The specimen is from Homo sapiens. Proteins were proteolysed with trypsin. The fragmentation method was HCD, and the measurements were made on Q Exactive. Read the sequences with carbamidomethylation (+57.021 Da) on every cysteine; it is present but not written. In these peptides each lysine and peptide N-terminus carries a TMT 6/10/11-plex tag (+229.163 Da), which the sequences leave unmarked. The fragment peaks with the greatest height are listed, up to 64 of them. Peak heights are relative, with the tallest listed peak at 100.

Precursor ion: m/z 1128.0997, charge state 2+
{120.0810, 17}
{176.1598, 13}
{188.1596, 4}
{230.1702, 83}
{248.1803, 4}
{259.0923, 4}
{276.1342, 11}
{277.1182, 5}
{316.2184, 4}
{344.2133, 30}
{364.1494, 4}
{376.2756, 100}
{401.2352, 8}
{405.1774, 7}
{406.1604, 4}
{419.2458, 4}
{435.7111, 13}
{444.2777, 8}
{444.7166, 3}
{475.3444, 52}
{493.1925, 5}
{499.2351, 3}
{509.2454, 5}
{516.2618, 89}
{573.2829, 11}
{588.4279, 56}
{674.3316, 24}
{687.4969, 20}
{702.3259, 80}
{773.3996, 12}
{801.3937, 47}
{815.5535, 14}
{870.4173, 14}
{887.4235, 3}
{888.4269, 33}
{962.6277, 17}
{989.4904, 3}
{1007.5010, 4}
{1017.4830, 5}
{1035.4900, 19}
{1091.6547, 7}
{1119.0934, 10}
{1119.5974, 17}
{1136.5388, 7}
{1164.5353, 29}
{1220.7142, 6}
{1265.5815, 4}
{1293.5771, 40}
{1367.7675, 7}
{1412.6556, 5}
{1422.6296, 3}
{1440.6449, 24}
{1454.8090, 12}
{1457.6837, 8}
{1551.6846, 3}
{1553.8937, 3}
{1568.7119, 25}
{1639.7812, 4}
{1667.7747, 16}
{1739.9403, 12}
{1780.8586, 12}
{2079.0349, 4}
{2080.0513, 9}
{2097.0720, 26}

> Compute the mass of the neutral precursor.
Take the m/z, subtract 1.00728, multiply what remains by 2, and you get 2254.185 Da.

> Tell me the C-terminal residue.
It is lysine (K).

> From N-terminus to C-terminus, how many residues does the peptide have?
It contains 16 residues.

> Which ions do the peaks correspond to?
| m/z | ion |
|---|---|
| 376.2756 | y1 |
| 516.2618 | b3 |
| 230.1702 | tag ion |
| 702.3259 | b5 |
| 588.4279 | y3 |
| 475.3444 | y2 |
| 801.3937 | b6 |
| 1293.5771 | b10 |
| 888.4269 | b7 |
| 344.2133 | b1 |
| 1164.5353 | b9 |
| 1568.7119 | b12 |
| 1440.6449 | b11 |
| 674.3316 | a5 |
| 687.4969 | y4 |
| 1035.4900 | b8 |
| 962.6277 | y6 |
| 120.0810 | imm. F |
| 1119.5974 | parent-NH3^2 |
| 1667.7747 | b13 |
| 870.4173 | b7-H2O |
| 815.5535 | y5 |
| 773.3996 | a6 |
| 1780.8586 | b14 |
| 1739.9403 | y13 |
| 1454.8090 | y10 |
| 573.2829 | b4 |
| 276.1342 | internal-FQ |
| 1119.0934 | parent-H2O^2 |
| 401.2352 | b2 |
| 1367.7675 | y9 |
| 405.1774 | internal-EFQ |
| 1136.5388 | a9 |
| 1220.7142 | y8 |
| 277.1182 | internal-FE |
| 1017.4830 | b8-H2O |
| 493.1925 | internal-SFEE |
| 1412.6556 | a11 |
| 1265.5815 | a10 |
| 316.2184 | a1 |
| 259.0923 | internal-EE |
| 406.1604 | internal-FEE |
| 1007.5010 | a8 |
| 364.1494 | internal-SFE |
| 1639.7812 | a13 |
| 1551.6846 | b12-NH3 |
| 1422.6296 | b11-H2O |
| 499.2351 | b3-NH3 |

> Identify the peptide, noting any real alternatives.
NGDGEVSFEEFQVLVK (near certain)

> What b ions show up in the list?
b1, b2, b3, b4, b5, b6, b7, b8, b9, b10, b11, b12, b13 and b14.

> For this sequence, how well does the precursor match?
The calculated m/z comes out at 1128.1016, for an error of -1.7 ppm.